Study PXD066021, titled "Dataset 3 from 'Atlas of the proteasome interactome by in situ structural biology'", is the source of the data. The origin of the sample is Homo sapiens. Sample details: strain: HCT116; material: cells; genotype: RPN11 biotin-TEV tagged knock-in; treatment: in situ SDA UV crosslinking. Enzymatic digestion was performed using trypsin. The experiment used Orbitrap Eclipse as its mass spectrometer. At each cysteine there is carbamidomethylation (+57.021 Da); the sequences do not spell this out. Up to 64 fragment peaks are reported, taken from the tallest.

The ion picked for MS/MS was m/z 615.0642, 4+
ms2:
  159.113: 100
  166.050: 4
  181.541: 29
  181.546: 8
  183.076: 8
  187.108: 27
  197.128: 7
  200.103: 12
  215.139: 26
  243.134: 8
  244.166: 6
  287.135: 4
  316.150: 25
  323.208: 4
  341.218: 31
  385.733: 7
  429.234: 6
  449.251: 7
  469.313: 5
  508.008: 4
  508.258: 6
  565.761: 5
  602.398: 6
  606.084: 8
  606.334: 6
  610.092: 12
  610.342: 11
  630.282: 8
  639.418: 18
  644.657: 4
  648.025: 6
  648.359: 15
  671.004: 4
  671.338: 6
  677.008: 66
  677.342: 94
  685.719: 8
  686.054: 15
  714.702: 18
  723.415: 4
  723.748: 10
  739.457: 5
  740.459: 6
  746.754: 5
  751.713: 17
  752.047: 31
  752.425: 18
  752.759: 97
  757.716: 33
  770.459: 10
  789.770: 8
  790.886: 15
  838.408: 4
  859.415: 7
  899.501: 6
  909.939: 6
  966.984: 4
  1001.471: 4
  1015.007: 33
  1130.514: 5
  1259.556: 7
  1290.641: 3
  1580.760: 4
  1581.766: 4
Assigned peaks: {"a2": 159.11, "y17+++ iso1": 677.34, "y17+++": 677.01, "y17++": 1015.01, "y19+++": 757.72, "y3": 341.22, "b2": 187.11, "internal-LT": 215.14, "b3": 316.15, "y18+++": 714.70, "y6": 639.42, "y13++": 790.89, "y7": 770.46, "internal-EL": 243.13, "internal-PLTH": 449.25, "y14++": 859.42, "internal-LT-H2O": 197.13, "y7++": 385.73, "y15++": 909.94, "y8": 899.50, "y2": 244.17, "b4": 429.23, "y4": 469.31, "y13 iso1": 1581.77, "y16+++": 644.66, "y13": 1580.76, "y3-H2O": 323.21}
Proposed peptides: {"SVELPLTHPEYYEEMGIKPPK": "very strong"}
Chemical formula: C113H173N25O34S
Precursor error: -0.8 ppm
Cleavages seen: 13 of 20
Protein: 26S proteasome regulatory subunit 4 (PSMC1, P62191)
Position in protein: 200-220
Protein's organism: Homo sapiens
Neutral mass: 2456.228 Da
Peptide ends: one end was not made by the enzyme
Order not shown by the fragments: S1-V2, P9-E13, G16-I17, P20-K21